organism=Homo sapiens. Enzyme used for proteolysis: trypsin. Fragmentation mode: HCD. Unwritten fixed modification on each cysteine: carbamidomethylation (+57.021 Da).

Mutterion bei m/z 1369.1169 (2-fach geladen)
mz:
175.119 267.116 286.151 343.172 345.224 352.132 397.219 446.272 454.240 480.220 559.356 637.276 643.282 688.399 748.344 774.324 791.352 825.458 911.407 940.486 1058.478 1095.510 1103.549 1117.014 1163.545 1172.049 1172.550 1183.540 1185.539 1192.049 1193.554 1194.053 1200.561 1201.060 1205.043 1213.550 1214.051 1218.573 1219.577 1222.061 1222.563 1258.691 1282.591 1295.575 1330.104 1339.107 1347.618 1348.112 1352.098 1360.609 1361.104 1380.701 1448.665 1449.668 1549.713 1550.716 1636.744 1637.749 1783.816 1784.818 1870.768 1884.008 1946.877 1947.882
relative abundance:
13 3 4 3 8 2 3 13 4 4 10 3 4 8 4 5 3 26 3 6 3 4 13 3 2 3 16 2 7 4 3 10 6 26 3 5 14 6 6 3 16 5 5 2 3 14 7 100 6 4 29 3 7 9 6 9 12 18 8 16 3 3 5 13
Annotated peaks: 175.119 [y1], 345.224 [y3], 397.219 [int PGGGK], 446.272 [y4], 559.356 [y5], 688.399 [y6], 774.324 [b8-17], 791.352 [b8], 825.458 [y7], 940.486 [y8], 1103.549 [y9], 1163.545 [y21-17^2], 1172.049 [y21^2], 1192.049 [y22-17^2], 1200.561 [y22^2], 1218.573 [y10], 1219.577 [y10 13C], 1347.618 [y11], 1360.609 [precursor-17^2], 1448.665 [y12], 1449.668 [y12 13C], 1549.713 [y13], 1550.716 [y13 13C], 1636.744 [y14], 1637.749 [y14 13C], 1783.816 [y15], 1784.818 [y15 13C], 1946.877 [y16]
Likeliest peptide: (carb)-MYGPGGGKYFSTTEDYDHEITGLR
Probability: 0.95
Close rivals: none found
Mods: carbamylation on the N-terminus; Calculated monoisotopic mass: 2736.2126 Da; Matched intensity: 42%; Organism: Homo sapiens; Measured neutral mass: 2736.219 Da; Stretches of unproven order: M1-Y2, P4-K8, G22-L23